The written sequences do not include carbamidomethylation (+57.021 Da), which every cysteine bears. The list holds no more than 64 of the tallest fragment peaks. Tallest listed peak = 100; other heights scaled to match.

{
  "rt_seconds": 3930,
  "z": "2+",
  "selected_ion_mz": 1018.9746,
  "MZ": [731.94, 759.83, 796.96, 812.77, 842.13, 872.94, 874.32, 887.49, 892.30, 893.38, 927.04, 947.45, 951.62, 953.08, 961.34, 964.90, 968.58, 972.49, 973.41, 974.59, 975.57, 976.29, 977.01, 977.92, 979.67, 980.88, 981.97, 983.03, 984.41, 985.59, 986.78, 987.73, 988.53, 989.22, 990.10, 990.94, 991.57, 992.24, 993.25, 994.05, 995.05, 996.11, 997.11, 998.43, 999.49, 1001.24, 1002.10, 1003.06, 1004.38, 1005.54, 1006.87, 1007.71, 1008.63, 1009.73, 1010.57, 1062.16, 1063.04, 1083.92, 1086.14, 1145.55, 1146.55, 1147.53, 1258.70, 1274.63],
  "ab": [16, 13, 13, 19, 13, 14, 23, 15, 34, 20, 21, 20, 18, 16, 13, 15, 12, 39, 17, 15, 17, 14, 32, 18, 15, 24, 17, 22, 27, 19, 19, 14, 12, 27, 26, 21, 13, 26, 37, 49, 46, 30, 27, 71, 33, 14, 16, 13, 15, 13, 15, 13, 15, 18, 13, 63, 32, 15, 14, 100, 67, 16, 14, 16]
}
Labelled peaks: 991.57 is y8, 1145.55 is y10, 1274.63 is y11, 989.22 is b8, 874.32 is b7-H2O or y7-H2O, 892.30 is b7 or y7, 1146.55 is y10 M+1
Suggested sequence: TLDCSWEPGVDTTLTWR (90%)
Elemental formula: C89H133N23O30S; Precursor error: +1.8 ppm; Share of listed intensity explained: 19%; Backbone bonds with an ion: 4 of 16; Protein: Oncostatin-M-specific receptor subunit beta (Osmr, O70458); Residues: 249-265; Neutral mass: 2035.935 Da; Order taken from the database: T1-W6, V10-R17

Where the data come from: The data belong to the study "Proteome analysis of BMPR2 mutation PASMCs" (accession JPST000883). The sample was sourced from Mus musculus. Digestion protease: trypsin. Mass spectrometer used: Orbitrap Fusion ETD. Fragment m/z values are accurate only to about 0.5.